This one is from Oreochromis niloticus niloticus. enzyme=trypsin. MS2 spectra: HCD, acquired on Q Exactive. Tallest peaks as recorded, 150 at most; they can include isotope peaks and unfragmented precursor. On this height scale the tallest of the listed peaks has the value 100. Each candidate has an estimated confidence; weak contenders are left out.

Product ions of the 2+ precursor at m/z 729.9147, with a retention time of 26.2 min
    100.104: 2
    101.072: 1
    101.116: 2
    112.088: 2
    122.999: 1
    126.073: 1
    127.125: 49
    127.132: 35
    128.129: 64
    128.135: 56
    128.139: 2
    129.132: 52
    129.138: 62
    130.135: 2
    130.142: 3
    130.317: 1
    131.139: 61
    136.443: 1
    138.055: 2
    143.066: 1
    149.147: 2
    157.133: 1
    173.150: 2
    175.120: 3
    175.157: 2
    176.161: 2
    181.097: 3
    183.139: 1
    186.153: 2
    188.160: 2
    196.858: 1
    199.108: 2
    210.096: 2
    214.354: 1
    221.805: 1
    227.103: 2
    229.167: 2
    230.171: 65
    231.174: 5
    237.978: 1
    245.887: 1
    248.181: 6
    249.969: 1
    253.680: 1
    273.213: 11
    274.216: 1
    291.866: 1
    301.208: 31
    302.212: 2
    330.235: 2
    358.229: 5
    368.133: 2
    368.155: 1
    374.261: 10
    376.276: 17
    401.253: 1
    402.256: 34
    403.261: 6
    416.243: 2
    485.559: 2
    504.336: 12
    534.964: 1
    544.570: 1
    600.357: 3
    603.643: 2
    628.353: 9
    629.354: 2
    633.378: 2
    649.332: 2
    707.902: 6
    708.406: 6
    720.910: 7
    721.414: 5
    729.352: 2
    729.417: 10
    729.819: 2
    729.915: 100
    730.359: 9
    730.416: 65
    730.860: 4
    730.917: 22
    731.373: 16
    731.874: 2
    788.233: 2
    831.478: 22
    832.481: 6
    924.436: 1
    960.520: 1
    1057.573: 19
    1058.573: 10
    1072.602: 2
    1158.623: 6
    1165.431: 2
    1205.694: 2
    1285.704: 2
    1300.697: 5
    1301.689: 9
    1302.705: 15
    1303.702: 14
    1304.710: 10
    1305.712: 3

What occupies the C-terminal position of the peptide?
Lysine, i.e. K.

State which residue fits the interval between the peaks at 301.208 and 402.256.
The two peaks differ by 101.048; this matches threonine (T), residue mass 101.048.

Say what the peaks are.
y1 (376.276) | y2 (504.336) | y3 (633.378) | y5 (831.478) | y5 2+ (416.243) | y6 (960.520) | y7 (1057.573) | y8 (1158.623) | b1 (301.208) | b2 (402.256) | b4 (628.353) | a1 (273.213) | a2 (374.261) | a4 (600.357) | prec-H2O 2+ (720.910) | prec 2+ (729.915) | TP-H2O internal (181.097) | TP internal (199.108) | PE internal (227.103) | immonium Q (101.072) | cleaved tag (230.171) | reporter (127.125) | reporter (127.132) | reporter (128.129) | reporter (128.135) | reporter (128.139) | reporter (129.132) | reporter (129.138) | reporter (130.135) | reporter (130.142) | reporter (131.139) | cleaved tag M+1 (231.174) | a1 M+1 (274.216) | b1 M+1 (302.212) | b2 M+1 (403.261) | b4 M+1 (629.354) | prec-H2O 2+ M+1 (721.414) | prec 2+ M+1 (730.416) | prec 2+ M+2 (730.917) | y5 M+1 (832.481) | y7 M+1 (1058.573)

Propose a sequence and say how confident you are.
[TMT6plex]-ATPEPTEQK[TMT6plex]
Probability correct: 99%
Next best: none close

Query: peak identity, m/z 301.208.
m/z 301.208 is identified as b1, representing the first residue (A), charge 1+.